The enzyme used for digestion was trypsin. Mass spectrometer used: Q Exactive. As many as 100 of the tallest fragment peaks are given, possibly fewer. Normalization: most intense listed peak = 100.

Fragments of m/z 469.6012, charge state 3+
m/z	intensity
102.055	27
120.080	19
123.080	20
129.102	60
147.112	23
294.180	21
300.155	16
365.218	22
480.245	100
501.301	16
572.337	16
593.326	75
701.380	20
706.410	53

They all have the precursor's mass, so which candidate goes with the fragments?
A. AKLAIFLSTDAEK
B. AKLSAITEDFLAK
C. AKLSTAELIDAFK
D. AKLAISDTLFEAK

AKLSTAELIDAFK, labeled C.

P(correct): 0.99
Peak annotations: 480.245 -> y4; 593.326 -> y5; 129.102 -> y1-H2O; 706.410 -> y6; 102.055 -> immonium E; 147.112 -> y1; 365.218 -> y3; 294.180 -> y2; 701.380 -> b7; 120.080 -> immonium F; 572.337 -> b6; 300.155 -> int. IDA; 501.301 -> b5